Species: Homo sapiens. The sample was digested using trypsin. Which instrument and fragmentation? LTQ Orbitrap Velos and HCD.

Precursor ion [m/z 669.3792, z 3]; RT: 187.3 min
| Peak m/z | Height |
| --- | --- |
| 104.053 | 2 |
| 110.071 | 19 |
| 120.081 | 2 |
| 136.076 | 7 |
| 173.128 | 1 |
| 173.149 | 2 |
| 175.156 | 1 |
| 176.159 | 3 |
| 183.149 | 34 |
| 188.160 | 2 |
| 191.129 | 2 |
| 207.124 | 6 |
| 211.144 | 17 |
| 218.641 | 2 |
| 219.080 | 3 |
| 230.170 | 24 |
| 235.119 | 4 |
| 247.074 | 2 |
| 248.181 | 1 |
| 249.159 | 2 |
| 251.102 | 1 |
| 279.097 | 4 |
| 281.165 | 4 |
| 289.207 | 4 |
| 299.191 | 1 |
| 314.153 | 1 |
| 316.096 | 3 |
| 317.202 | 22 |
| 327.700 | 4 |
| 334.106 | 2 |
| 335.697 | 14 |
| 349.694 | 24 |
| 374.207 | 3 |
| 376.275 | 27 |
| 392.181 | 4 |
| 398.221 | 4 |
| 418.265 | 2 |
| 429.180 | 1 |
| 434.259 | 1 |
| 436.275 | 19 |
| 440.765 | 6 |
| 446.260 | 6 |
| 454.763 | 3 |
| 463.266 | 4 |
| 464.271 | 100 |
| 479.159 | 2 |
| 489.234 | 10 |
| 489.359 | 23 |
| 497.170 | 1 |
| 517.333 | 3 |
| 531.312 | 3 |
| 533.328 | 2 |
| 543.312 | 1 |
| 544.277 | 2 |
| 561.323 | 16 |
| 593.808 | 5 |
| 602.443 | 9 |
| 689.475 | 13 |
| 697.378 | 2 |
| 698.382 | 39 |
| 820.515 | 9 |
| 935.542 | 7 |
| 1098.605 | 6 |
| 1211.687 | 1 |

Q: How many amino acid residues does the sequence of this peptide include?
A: 13 amino acid residues.

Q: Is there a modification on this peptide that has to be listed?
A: Modified: yes (a TMT 6/10/11-plex tag on the N-terminus and a TMT 6/10/11-plex tag on K13).

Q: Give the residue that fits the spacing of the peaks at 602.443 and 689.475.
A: Gap of 87.032 observed, consistent with residue mass 87.032 for serine (S).

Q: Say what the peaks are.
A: 376.28: y1 +K[TMT6plex]; 489.36: y2 +L; 602.44: y3 +L; 689.48: y4 +S; 820.52: y5 +M; 935.54: y6 +D; 1098.61: y7 +Y; 1211.69: y8 +L; 317.20: b1 +[TMT6plex]-S; 464.27: b2 +F; 561.32: b3 +P; 698.38: b4 +H; 349.69: b4^2; 398.22: b5^2 +P; 454.76: b6^2 +L; 593.81: b8^2 +YD; 446.26: b2-18; 543.31: b3-18; 289.21: a1; 436.28: a2; 533.33: a3; 183.15: internal PL-28; 207.12: internal PH-28; 211.14: internal PL; 219.08: internal MS; 235.12: internal PH; 247.07: internal DM; 251.10: internal YD-28; 279.10: internal YD; 316.10: internal DMS-18; 334.11: internal DMS; 374.21: internal PLY; 392.18: internal LYD; 489.23: internal PLYD; 497.17: internal YDMS; 104.05: imm(M); 110.07: imm(H); 120.08: imm(F); 136.08: imm(Y); 230.17: cleaved tag

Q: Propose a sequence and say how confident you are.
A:
1. [TMT6plex]-SFPHPLYDMSLLK[TMT6plex] (very strong, 99%)

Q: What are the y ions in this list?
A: y1, y2, y3, y4, y5, y6, y7 and y8.

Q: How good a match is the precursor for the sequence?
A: Referenced to the computed m/z of 669.3777, the error is +2.3 ppm.